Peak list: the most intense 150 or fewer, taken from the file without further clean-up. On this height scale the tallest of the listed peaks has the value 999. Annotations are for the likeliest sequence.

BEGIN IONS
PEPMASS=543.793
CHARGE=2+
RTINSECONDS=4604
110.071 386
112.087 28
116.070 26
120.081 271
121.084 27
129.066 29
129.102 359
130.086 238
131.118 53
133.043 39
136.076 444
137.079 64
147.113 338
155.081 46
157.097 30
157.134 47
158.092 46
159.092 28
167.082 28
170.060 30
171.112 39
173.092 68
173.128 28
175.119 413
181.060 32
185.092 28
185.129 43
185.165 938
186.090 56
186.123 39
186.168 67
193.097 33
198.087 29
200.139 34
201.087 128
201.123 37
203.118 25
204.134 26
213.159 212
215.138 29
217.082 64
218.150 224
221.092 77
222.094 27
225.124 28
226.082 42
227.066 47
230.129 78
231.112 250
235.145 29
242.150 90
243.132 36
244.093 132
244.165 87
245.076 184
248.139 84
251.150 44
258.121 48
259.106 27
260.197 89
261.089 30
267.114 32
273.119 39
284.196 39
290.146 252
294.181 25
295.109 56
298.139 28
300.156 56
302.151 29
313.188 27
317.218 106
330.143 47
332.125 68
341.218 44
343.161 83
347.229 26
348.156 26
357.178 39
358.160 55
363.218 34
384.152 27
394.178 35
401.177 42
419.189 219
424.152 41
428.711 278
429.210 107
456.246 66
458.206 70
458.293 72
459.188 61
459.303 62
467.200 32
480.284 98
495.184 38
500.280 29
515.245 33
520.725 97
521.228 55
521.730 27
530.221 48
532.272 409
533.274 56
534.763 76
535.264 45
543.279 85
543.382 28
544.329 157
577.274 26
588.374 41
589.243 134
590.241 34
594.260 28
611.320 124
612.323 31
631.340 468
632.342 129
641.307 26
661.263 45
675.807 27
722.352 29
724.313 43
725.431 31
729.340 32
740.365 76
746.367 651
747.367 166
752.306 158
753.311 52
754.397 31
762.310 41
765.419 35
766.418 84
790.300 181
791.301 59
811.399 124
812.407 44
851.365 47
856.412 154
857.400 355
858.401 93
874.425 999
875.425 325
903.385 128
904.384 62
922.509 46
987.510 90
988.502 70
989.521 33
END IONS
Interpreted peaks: 175.119 (y1); 290.146 (y2); 419.189 (y3); 532.272 (y4); 631.340 (y5); 746.367 (y6); 874.425 (y7); 987.510 (y8); 213.159 (b2); 341.218 (b3); 456.246 (b4); 158.092 (y1-NH3); 273.119 (y2-NH3); 401.177 (y3-H2O); 515.245 (y4-NH3); 729.340 (y6-NH3); 856.412 (y7-H2O); 857.400 (y7-NH3); 428.711 (y7-H2O²⁺); 185.165 (a2); 215.138 (internal LE-CO); 217.082 (internal ED-CO); 225.124 (internal LE-H2O); 227.066 (internal ED-H2O); 242.150 (internal IQ); 243.132 (internal LE); 244.093 (internal QD); 245.076 (internal ED); 343.161 (internal QDV); 357.178 (internal IQD); 358.160 (internal LED); 112.087 (imm(R-NH3)); 186.168 (a2 isotope); 429.210 (y7-H2O²⁺ isotope); 533.274 (y4 isotope); 632.342 (y5 isotope); 747.367 (y6 isotope); 858.401 (y7-NH3 isotope); 875.425 (y7 isotope)
Best match: VIQDVLEDR 0.99
Modifications: none
Monoisotopic mass: 1085.5717 Da
Intensity explained: 49%
Bonds covered: 8 of 8
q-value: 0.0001
Protein's organism: Mus musculus
Neutral mass: 1085.571 Da
Residues whose order the peaks leave open: none
Looks chimeric with: QFAEMYVAK/2 at m/z 543.77, with 147.113 (y1); 218.150 (y2); 317.218 (y3); 480.284 (y4); 611.320 (y5); 740.365 (y6); 811.399 (y7)

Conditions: Material from Mus musculus was analysed. Protease: trypsin. Spectra from Orbitrap Exploris 480, fragmentation method HCD.